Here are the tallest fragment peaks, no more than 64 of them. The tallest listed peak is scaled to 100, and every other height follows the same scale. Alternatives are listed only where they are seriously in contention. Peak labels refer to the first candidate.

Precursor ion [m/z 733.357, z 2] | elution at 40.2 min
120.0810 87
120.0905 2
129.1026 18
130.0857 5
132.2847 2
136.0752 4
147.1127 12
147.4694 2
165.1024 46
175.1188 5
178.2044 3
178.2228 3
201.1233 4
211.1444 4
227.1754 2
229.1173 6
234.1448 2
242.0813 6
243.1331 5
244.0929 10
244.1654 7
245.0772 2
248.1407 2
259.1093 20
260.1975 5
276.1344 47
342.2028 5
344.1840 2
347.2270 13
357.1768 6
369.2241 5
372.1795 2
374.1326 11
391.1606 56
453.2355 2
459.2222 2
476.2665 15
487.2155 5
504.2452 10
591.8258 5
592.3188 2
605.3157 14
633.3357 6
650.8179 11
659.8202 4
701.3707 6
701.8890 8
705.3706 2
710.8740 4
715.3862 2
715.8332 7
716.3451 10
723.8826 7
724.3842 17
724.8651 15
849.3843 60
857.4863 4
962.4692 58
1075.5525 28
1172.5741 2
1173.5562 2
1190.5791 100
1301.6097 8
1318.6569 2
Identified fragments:
147.1127	y1
260.1975	y2
347.2270	y3
476.2665	y4
605.3157	y5
849.3843	y7
962.4692	y8
1075.5525	y9
1190.5791	y10
659.8202	y11 2+
276.1344	b2
391.1606	b3
504.2452	b4
129.1026	y1-H2O
130.0857	y1-NH3
716.3451	y6-H2O
1172.5741	y10-H2O
1173.5562	y10-NH3
650.8179	y11-H2O 2+
259.1093	b2-NH3
374.1326	b3-NH3
487.2155	b4-NH3
248.1407	a2
201.1233	int. SL
227.1754	int. LL
229.1173	int. DL
244.0929	int. QD
245.0772	int. DE
342.2028	int. DLL
357.1768	int. QDL
120.0810	immonium F
Shortlist:
#1 FQDLLDEEESLK	secure, 99%
Calculated monoisotopic mass: 1464.6984 Da
Bonds covered: 10 of 11
Precursor neutral mass: 1464.699 Da
Termini: one end was not made by the enzyme

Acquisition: Sample conditions: run type: standard; material: synthetic tryptic peptide pool. The fragmentation method was HCD, and the measurements were made on Orbitrap Fusion ETD. No biological sample was used; the peptides were synthesised.